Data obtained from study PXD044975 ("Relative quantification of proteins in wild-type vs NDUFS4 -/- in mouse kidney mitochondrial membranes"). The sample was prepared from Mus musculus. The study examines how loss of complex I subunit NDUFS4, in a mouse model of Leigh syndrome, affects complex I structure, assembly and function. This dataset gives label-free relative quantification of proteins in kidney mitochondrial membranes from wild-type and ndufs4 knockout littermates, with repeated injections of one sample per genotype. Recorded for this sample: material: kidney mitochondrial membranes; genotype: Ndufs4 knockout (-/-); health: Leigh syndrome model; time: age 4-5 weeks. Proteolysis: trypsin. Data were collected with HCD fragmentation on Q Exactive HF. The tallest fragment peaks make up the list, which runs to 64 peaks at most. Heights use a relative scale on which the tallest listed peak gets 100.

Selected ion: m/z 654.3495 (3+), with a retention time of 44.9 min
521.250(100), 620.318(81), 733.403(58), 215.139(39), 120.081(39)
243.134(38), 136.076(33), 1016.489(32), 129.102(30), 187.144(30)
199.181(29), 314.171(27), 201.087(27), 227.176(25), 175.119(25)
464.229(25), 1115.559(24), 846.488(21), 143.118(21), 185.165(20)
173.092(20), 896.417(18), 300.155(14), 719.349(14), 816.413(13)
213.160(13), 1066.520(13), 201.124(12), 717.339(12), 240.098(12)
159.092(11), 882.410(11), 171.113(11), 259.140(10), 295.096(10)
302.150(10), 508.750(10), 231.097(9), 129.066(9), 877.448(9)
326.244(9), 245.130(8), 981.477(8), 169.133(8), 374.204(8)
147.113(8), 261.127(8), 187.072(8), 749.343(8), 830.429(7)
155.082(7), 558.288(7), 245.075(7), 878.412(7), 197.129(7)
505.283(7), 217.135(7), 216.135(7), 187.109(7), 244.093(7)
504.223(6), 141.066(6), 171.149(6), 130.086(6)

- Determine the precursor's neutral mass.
  1960.027 Da, i.e. (m/z − 1.00728) × 3.

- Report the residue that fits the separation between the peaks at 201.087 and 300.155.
  The observed gap, 99.068, agrees with the residue mass of valine (V), 99.068.

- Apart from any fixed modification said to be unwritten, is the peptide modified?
  No.

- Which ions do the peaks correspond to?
  internal IG-CO = 143.118; internal IG = 171.113; a2 = 173.092; y1 = 175.119; internal VI-CO = 185.165; internal GE = 187.072; internal VS = 187.109; internal IL-CO = 199.181; b2 = 201.087; internal VI = 213.160; internal SK = 216.135; internal IL = 227.176; y2-NH3 = 259.140; y5^2 = 261.127; b3 = 300.155; y6-NH3^2 = 302.150; internal VIL = 326.244; y4 = 464.229; y5-NH3 = 504.223; b10^2 = 508.750; y5 = 521.250; b11^2 = 558.288; y6 = 620.318; b7 = 717.339; y7 = 733.403; b8 = 830.429; y8 = 846.488; b10 = 1016.489; b11 = 1115.559

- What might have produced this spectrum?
  AEVSKSDIGEVILVGGMTR - confident

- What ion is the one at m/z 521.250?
  Assignment for m/z 521.250: y5, i.e. the last 5 residues (GGMTR), charge 1+.

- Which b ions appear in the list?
  b2, b3, b7, b8, b10 and b11.

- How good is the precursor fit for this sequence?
  Referenced to the computed m/z of 654.3506, the error is -1.7 ppm.